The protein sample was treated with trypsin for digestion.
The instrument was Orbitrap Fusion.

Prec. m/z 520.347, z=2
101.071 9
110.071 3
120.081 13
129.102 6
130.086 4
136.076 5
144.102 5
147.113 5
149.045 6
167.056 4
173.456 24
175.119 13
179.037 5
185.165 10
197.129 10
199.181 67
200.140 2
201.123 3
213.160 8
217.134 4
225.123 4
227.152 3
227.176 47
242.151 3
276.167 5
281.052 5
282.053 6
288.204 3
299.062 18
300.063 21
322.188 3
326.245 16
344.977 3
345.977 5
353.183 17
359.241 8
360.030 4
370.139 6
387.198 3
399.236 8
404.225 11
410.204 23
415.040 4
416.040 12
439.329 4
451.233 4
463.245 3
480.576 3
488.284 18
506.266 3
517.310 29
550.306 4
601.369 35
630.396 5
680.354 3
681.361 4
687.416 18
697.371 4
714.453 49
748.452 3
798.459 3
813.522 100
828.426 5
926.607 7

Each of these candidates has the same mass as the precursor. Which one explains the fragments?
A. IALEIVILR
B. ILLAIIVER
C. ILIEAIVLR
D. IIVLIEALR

IIVLIEALR, labeled D. Matching b and y ions: 3 for A, 4 for B, 5 for C and 11 for D.

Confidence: very strong
Ion assignments: y1 (175.119), y2 (288.204), y3 (359.241), y4 (488.284), y5 (601.369), y6 (714.453), y7 (813.522), y8 (926.607), b2 (227.176), b3 (326.245), b4 (439.329), a2 (199.181), IV-CO internal (185.165), IV internal (213.160)